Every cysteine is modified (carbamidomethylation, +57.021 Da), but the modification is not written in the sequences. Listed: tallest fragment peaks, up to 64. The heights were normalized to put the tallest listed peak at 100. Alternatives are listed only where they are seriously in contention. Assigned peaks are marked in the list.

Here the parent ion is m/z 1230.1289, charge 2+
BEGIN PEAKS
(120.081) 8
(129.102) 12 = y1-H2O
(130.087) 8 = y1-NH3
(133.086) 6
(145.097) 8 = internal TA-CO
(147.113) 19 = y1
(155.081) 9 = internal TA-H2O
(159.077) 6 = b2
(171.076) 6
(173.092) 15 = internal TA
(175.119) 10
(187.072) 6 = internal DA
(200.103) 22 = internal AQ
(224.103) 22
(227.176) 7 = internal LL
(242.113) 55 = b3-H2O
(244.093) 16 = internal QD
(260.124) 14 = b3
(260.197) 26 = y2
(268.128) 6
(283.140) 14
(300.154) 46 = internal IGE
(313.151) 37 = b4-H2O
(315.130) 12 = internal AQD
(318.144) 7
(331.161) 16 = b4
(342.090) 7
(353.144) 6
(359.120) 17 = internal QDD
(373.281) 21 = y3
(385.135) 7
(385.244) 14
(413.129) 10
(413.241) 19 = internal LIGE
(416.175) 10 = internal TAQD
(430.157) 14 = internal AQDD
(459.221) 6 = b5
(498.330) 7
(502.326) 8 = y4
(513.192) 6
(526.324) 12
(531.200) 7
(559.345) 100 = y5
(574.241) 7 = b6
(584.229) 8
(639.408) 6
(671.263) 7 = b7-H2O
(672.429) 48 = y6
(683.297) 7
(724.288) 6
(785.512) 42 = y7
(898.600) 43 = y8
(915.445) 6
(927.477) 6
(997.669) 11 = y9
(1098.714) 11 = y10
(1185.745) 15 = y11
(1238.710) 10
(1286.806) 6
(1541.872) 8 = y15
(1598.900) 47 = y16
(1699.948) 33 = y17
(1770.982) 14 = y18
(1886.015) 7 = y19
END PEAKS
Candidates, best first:
1. ASTAQDDATGD(-18.01)GTTSTVLLIGELLK | 80%
2. ASTAQDDATGDGT(-18.01)TSTVLLIGELLK | 10%
Too few site-determining ions to place the modification firmly.
Neutral mass: 2458.243 Da

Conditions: Organisms in this study: Spodoptera frugiperda and Trichoplusia ni. The sample: strain: Sf21; material: cells; extract: tryptic peptides, high pH reversed-phase prefractionated; method: MaxQuant Andromeda peak list, HCD FTMS. Protease used: trypsin. Charge deconvolution was applied to those fragments whose charge was readable.